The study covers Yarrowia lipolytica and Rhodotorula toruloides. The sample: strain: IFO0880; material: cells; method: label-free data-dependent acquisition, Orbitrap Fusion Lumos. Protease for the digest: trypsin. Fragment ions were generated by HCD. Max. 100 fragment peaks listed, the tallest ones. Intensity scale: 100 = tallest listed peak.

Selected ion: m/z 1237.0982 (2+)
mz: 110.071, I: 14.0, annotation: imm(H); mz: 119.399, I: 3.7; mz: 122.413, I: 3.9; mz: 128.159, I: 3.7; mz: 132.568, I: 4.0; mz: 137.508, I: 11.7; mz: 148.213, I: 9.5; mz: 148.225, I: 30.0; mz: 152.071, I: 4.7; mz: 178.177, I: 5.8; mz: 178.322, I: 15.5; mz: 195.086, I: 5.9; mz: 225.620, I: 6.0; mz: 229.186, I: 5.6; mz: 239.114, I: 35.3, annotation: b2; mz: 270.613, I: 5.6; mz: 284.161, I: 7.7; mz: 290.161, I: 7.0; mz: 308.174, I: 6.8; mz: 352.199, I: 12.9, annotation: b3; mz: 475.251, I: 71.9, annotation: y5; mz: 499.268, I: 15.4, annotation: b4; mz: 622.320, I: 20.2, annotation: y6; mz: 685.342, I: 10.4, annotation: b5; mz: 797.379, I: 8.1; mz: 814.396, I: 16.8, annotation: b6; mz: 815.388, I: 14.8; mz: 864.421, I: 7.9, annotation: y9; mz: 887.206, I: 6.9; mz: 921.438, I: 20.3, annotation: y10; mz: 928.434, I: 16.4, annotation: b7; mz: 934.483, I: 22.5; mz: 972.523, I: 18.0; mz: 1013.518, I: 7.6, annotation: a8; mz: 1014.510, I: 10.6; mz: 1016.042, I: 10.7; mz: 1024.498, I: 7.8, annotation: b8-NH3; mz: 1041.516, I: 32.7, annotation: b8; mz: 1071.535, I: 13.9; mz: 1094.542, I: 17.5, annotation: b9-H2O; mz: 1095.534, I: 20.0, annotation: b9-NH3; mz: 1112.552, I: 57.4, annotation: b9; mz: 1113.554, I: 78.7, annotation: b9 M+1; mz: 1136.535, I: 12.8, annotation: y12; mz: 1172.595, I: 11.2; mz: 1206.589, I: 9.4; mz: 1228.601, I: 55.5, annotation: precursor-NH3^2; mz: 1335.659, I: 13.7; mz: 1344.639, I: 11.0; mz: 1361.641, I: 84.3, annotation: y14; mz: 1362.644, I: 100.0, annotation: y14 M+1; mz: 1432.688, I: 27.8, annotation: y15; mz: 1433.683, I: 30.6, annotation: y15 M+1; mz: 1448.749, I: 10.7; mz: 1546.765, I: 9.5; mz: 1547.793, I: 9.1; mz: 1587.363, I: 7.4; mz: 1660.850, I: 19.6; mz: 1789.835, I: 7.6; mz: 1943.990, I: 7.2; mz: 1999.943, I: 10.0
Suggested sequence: HTLFWENLAPQSQGGGQFPSSGK
Posterior probability: 99%
Calculated mass: 2472.1822 Da
Backbone bonds with an ion: 13 of 22
Observed mass: 2472.182 Da
Peptide ends: one end was not made by the enzyme
Order taken from the database: H1-T2, P10-Q11, S12-Q13, G15-Q17, P19-K23